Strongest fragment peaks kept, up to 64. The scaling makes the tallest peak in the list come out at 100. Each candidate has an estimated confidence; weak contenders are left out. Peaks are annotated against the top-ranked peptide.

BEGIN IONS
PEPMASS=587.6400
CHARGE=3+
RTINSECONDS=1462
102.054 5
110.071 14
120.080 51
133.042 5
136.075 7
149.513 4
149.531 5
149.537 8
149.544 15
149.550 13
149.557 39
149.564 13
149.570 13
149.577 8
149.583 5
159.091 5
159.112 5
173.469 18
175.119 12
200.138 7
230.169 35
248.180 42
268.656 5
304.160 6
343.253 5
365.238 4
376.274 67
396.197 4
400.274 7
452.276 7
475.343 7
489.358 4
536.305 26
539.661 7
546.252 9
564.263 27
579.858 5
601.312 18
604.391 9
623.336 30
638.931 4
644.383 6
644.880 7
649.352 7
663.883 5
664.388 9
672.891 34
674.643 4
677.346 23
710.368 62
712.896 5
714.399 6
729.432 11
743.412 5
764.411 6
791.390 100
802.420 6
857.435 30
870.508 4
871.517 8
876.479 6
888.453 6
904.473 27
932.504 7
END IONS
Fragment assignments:
y1 +K[TMT6plex]: 376.274
y2 +C[Carbamidomethyl]: 536.305
y2^2+: 268.656
y3 +S: 623.336
y4 +S: 710.368
y5 +F: 857.435
b3 +[TMT6plex]-C[Carbamidomethyl]SS: 564.263
b4 +I: 677.346
b5 +N: 791.390
b6 +I: 904.473
b3-18: 546.252
a4: 649.352
a6: 876.479
Imm-F: 120.080
Imm-C(cam): 133.042
intact tag: 230.169
Leading candidate: [TMT6plex]-C[Carbamidomethyl]SSINIFSSC[Carbamidomethyl]K[TMT6plex]
How sure: very strong
Molecular formula: C69[13C]8H127N17[15N]2O23S2
Theoretical neutral mass: 1759.9003 Da
Precursor error: -1.2 ppm
Share of listed intensity explained: 53%
Backbone bonds with an ion: 8 of 10
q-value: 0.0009
Neutral mass: 1759.898 Da

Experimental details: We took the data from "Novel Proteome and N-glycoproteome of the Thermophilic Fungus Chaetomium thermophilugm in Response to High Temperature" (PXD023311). Material from Thermochaetoides thermophila was analysed. Sample conditions: strain: CGMCC 3.17990; material: mycelium; medium: CCM medium; time: 3 days growth; temperature: 30, 50 and 55 °C mixed in one TMT set; fraction: 6. Protease for the digest: trypsin. How were the spectra acquired? On Q Exactive Plus, using HCD.